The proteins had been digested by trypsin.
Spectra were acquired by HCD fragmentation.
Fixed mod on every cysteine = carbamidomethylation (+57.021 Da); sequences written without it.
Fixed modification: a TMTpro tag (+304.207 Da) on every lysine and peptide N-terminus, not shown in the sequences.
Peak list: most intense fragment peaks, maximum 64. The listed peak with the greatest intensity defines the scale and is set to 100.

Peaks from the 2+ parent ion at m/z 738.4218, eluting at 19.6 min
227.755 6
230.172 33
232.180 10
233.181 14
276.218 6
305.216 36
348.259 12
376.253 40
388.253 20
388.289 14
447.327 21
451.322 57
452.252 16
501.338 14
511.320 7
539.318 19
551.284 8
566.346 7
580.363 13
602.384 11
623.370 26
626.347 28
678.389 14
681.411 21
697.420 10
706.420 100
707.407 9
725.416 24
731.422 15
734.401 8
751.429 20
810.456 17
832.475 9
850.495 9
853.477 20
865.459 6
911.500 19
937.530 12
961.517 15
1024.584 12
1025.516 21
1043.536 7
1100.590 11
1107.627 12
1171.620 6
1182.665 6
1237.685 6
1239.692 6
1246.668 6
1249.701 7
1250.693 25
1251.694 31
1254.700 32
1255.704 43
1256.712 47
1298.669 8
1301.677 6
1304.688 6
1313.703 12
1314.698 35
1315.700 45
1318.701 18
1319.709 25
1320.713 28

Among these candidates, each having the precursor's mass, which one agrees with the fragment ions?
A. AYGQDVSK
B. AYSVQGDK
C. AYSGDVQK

Choice B, AYSVQGDK.

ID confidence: almost certain, 99%
Ion assignments: 451.322 is y1, 566.346 is y2, 623.370 is y3, 751.429 is y4, 850.495 is y5, 937.530 is y6, 1100.590 is y7, 376.253 is b1, 539.318 is b2, 626.347 is b3, 725.416 is b4, 853.477 is b5, 1025.516 is b7, 734.401 is y4-NH3, 707.407 is b4-H2O, 348.259 is a1, 511.320 is a2, 697.420 is a4, 305.216 is tag ion